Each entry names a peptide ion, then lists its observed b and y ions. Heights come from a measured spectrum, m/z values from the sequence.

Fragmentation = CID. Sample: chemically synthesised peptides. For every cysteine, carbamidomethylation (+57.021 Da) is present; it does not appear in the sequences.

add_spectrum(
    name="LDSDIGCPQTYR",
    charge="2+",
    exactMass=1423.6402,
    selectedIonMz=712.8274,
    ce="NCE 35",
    moz=np.array([229.118, 316.150, 338.182, 412.690, 431.177, 439.230, 497.742, 544.261, 555.256, 567.289, 598.772, 601.283, 656.285, 664.341, 761.313, 824.372, 881.393, 986.425, 994.477, 1087.472, 1109.504, 1196.536, 1250.536]),
    y=np.array([2, 4, 5, 1, 16, 11, 3, 25, 2, 4, 14, 9, 3, 78, 33, 23, 100, 5, 15, 3, 4, 4, 4]),
    label=["b2", "b3", "y2", "y6^2+", "b4", "y3", "y8^2+", "b5", "y9^2+", "y4", "y10^2+", "b6", "y11^2+", "y5", "b7", "y6", "y7", "b9", "y8", "b10", "y9", "y10", "b11"]
)

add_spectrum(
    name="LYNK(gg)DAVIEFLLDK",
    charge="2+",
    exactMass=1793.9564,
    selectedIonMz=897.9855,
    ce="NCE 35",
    moz=np.array([262.140, 277.155, 375.224, 391.198, 439.255, 459.738, 488.308, 524.308, 581.821, 633.336, 635.376, 654.335, 702.890, 710.877, 748.362, 759.912, 764.419, 767.419, 819.400, 824.933, 841.443, 877.503, 918.468, 976.571, 1031.552, 1047.609, 1160.595, 1162.635, 1307.663, 1404.773, 1420.747, 1518.816, 1533.831, 1648.858]),
    y=np.array([5, 3, 13, 2, 3, 1, 14, 2, 2, 18, 33, 4, 12, 4, 21, 100, 49, 3, 20, 4, 79, 70, 17, 32, 27, 44, 16, 69, 13, 15, 15, 7, 10, 5]),
    label=["y2", "b2", "y3", "b3", "y7^2+", "b7^2+", "y4", "y9^2+", "y10^2+", "b4", "y5", "b10^2+", "y11^2+", "b11^2+", "b5", "y12^2+", "y6", "b12^2+", "b6", "b13^2+", "y13^2+", "y7", "b7", "y8", "b8", "y9", "b9", "y10", "b10", "y11", "b11", "y12", "b12", "b13"]
)

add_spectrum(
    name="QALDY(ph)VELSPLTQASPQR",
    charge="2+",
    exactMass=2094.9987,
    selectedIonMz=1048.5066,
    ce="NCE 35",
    moz=np.array([313.187, 400.230, 428.214, 487.262, 542.791, 558.299, 686.358, 713.388, 770.312, 787.406, 834.903, 892.417, 899.355, 900.490, 948.959, 984.477, 997.543, 1012.439, 1084.575, 1099.471, 1196.523, 1197.659, 1309.608, 1326.701, 1410.655, 1425.770, 1538.714, 1609.751, 1668.799, 1696.783, 1783.826, 1921.894]),
    y=np.array([1, 12, 1, 13, 2, 9, 10, 1, 8, 15, 1, 2, 12, 4, 6, 13, 99, 32, 100, 18, 1, 20, 4, 26, 1, 7, 3, 5, 2, 5, 1, 1]),
    label=["b3", "y3", "b4", "y4", "y10^2+", "y5", "y6", "y13^2+", "b6", "y7", "y14^2+", "y15^2+", "b7", "y8", "y16^2+", "y17^2+", "y9", "b8", "y10", "b9", "b10", "y11", "b11", "y12", "b12", "y13", "b13", "b14", "y14", "b15", "y15", "b17"]
)

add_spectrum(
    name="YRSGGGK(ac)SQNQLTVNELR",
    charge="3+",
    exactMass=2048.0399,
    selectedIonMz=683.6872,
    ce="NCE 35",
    moz=np.array([288.203, 315.682, 320.172, 366.206, 374.690, 407.204, 417.246, 418.206, 422.748, 464.225, 482.236, 486.777, 521.247, 531.289, 539.257, 543.799, 578.268, 603.286, 607.828, 630.357, 651.344, 659.829, 710.352, 731.405, 748.374, 759.887, 764.908, 793.418, 816.908, 835.406, 844.489, 865.445, 881.429, 937.971, 943.496, 963.464, 972.547, 1077.507, 1086.590, 1205.566, 1214.649, 1301.681, 1318.650]),
    y=np.array([12, 2, 6, 2, 4, 1, 7, 3, 2, 2, 7, 1, 1, 36, 14, 5, 5, 59, 5, 30, 46, 65, 14, 100, 15, 10, 1, 2, 4, 8, 52, 8, 16, 9, 1, 12, 11, 5, 11, 2, 1, 3, 2]),
    label=["y2", "y5^2+", "b2", "y6^2+", "b7^2+", "b3", "y3", "b8^2+", "y7^2+", "b4", "b9^2+", "y8^2+", "b5", "y4", "b10^2+", "y9^2+", "b6", "b11^2+", "y10^2+", "y5", "y11^2+", "b12^2+", "b13^2+", "y6", "b7", "b14^2+", "y13^2+", "y14^2+", "b15^2+", "b8", "y7", "y16^2+", "b16^2+", "b17^2+", "y17^2+", "b9", "y8", "b10", "y9", "b11", "y10", "y11", "b12"]
)

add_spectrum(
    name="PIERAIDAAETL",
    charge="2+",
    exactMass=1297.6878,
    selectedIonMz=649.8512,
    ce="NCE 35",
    moz=np.array([233.150, 340.187, 362.192, 398.222, 433.229, 469.259, 496.288, 504.266, 533.780, 567.325, 584.304, 601.325, 619.293, 680.409, 795.436, 866.473, 937.510, 959.516, 1066.553, 1088.558, 1167.600]),
    y=np.array([10, 1, 4, 2, 4, 8, 2, 3, 38, 3, 100, 3, 6, 18, 17, 16, 30, 1, 42, 3, 2]),
    label=["y2", "b3", "y3", "b7^2+", "y4", "b9^2+", "b4", "y5", "b10^2+", "b5", "b11^2+", "y11^2+", "y6", "b6", "b7", "b8", "b9", "y9", "b10", "y10", "b11"]
)

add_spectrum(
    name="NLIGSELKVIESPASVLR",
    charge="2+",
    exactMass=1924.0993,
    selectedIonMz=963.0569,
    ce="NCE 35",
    moz=np.array([288.203, 341.218, 387.271, 398.240, 474.303, 485.272, 486.280, 534.327, 545.341, 599.861, 614.314, 642.393, 656.403, 720.925, 726.409, 727.398, 729.425, 764.441, 769.925, 792.951, 819.459, 849.493, 855.493, 858.468, 876.001, 906.035, 954.562, 971.552, 1067.646, 1070.620, 1196.688, 1198.715, 1283.721, 1311.799, 1440.842, 1451.810, 1527.874, 1538.842, 1584.896, 1637.911, 1697.980, 1750.995]),
    y=np.array([2, 7, 6, 2, 5, 4, 2, 1, 4, 2, 10, 36, 4, 2, 2, 22, 94, 3, 2, 15, 2, 29, 13, 64, 2, 8, 96, 76, 27, 100, 29, 58, 13, 33, 8, 3, 4, 1, 22, 3, 4, 4]),
    label=["y2", "b3", "y3", "b4", "y4", "b5", "y9^2+", "b10^2+", "y5", "y11^2+", "b6", "y6", "y12^2+", "y13^2+", "b14^2+", "b7", "y7", "y14^2+", "b15^2+", "y15^2+", "b16^2+", "y16^2+", "b8", "y8", "b17^2+", "y17^2+", "b9", "y9", "b10", "y10", "b11", "y11", "b12", "y12", "y13", "b14", "y14", "b15", "y15", "b16", "y16", "b17"]
)

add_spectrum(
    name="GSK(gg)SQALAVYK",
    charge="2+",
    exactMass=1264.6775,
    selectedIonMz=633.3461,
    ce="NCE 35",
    moz=np.array([310.176, 387.199, 409.245, 474.231, 478.762, 480.282, 561.319, 593.366, 602.289, 604.835, 664.403, 673.326, 786.410, 792.461, 857.448, 879.493, 956.516, 1119.579]),
    y=np.array([51, 28, 27, 11, 1, 41, 87, 19, 11, 23, 27, 8, 26, 29, 25, 100, 56, 19]),
    label=["y2", "b3", "y3", "b4", "b9^2+", "y4", "y9^2+", "y5", "b5", "y10^2+", "y6", "b6", "b7", "y7", "b8", "y8", "b9", "b10"]
)

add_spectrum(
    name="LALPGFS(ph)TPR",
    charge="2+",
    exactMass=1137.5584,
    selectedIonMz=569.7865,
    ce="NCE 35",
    moz=np.array([185.128, 272.172, 298.213, 372.657, 373.219, 421.184, 452.287, 477.726, 513.244, 540.218, 599.355, 687.286, 744.308, 841.360, 954.444]),
    y=np.array([7, 5, 15, 12, 2, 100, 1, 48, 5, 2, 3, 1, 4, 67, 2]),
    label=["b2", "y2", "b3", "y6^2+", "y3", "y7^2+", "b5", "y8^2+", "y9^2+", "y4", "b6", "y5", "y6", "y7", "y8"]
)

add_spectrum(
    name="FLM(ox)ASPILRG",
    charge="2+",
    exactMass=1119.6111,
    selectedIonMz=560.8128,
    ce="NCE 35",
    moz=np.array([232.140, 261.160, 278.184, 345.224, 408.195, 430.737, 458.309, 479.232, 487.279, 523.297, 555.361, 566.264, 642.393, 663.317, 713.430, 776.401, 860.466, 889.485]),
    y=np.array([11, 20, 2, 11, 29, 100, 5, 27, 19, 38, 63, 8, 72, 2, 96, 5, 89, 10]),
    label=["y2", "b2", "y5^2+", "y3", "b3", "y8^2+", "y4", "b4", "y9^2+", "b9^2+", "y5", "b5", "y6", "b6", "y7", "b7", "y8", "b8"]
)

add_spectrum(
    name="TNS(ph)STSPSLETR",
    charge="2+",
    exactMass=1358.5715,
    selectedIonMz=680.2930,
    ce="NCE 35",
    moz=np.array([216.098, 276.167, 383.096, 405.209, 470.128, 518.293, 571.176, 572.748, 605.325, 629.769, 658.208, 702.378, 789.410, 890.458, 977.490, 1084.419, 1144.488, 1185.467]),
    y=np.array([6, 12, 4, 18, 2, 8, 6, 2, 15, 8, 14, 100, 43, 16, 11, 2, 14, 1]),
    label=["b2", "y2", "b3", "y3", "b4", "y4", "b5", "y10^2+", "y5", "y11^2+", "b6", "y6", "y7", "y8", "y9", "b10", "y10", "b11"]
)

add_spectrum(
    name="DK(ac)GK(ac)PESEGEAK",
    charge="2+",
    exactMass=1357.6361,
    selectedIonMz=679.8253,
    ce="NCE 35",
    moz=np.array([218.150, 286.140, 343.161, 404.214, 513.267, 533.257, 620.289, 739.362, 749.331, 846.384, 955.437, 1016.490, 1073.511, 1141.501, 1212.538]),
    y=np.array([5, 2, 1, 5, 41, 3, 8, 4, 2, 100, 4, 6, 21, 14, 4]),
    label=["y2", "b2", "b3", "y4", "b4", "y5", "y6", "b6", "y7", "y8", "b8", "y9", "y10", "b10", "b11"]
)

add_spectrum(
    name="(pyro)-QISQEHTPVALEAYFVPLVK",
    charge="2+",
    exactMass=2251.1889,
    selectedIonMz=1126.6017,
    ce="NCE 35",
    moz=np.array([359.265, 440.214, 456.318, 537.764, 555.386, 569.257, 589.845, 594.306, 658.828, 674.897, 694.346, 702.455, 706.315, 723.424, 775.878, 807.363, 842.477, 849.412, 865.518, 898.946, 904.416, 906.998, 936.555, 947.473, 971.028, 1003.484, 1014.544, 1053.549, 1065.598, 1071.086, 1074.521, 1178.682, 1187.605, 1249.719, 1316.648, 1348.787, 1387.685, 1445.840, 1546.888, 1550.749, 1683.947, 1697.817, 1796.885, 1812.990]),
    y=np.array([1, 3, 88, 6, 13, 3, 2, 13, 24, 1, 44, 12, 36, 3, 21, 80, 10, 9, 12, 8, 3, 4, 15, 2, 3, 30, 7, 5, 15, 2, 27, 9, 16, 17, 18, 4, 20, 95, 21, 23, 3, 21, 100, 1]),
    label=["y3", "b4", "y4", "b10^2+", "y5", "b5", "y10^2+", "b11^2+", "b12^2+", "y12^2+", "b13^2+", "y6", "b6", "y13^2+", "b14^2+", "b7", "y15^2+", "b15^2+", "y7", "b16^2+", "b8", "y16^2+", "y8", "b17^2+", "y17^2+", "b9", "y18^2+", "b19^2+", "y9", "y19^2+", "b10", "y10", "b11", "y11", "b12", "y12", "b13", "y13", "y14", "b14", "y15", "b15", "b16", "y16"]
)

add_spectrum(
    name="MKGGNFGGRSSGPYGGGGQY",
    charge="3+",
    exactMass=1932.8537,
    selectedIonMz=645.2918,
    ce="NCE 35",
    moz=np.array([453.224, 496.740, 538.226, 540.256, 568.767, 617.293, 698.825, 727.336, 755.846, 784.357, 798.342, 812.868, 876.897]),
    y=np.array([1, 1, 4, 3, 3, 2, 15, 5, 6, 18, 1, 14, 100]),
    label=["b9^2+", "b10^2+", "y6", "b11^2+", "b12^2+", "b13^2+", "b14^2+", "b15^2+", "b16^2+", "b17^2+", "y8", "b18^2+", "b19^2+"]
)

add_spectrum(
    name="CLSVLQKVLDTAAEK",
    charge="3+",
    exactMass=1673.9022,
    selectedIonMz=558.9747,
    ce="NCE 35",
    moz=np.array([274.122, 347.193, 361.154, 415.234, 418.230, 423.732, 460.222, 464.768, 487.779, 519.277, 521.310, 573.307, 578.823, 608.351, 629.347, 634.304, 657.885, 700.384, 701.365, 747.388, 757.943, 829.460, 846.457, 928.528, 974.552]),
    y=np.array([8, 1, 3, 3, 1, 2, 1, 8, 4, 10, 3, 2, 2, 10, 2, 14, 11, 1, 100, 18, 2, 4, 6, 2, 2]),
    label=["b2", "y3", "b3", "b7^2+", "y4", "y8^2+", "b4", "b8^2+", "y9^2+", "y5", "b9^2+", "b5", "b10^2+", "y11^2+", "b11^2+", "y6", "y12^2+", "b13^2+", "b6", "y7", "y14^2+", "b7", "y8", "b8", "y9"]
)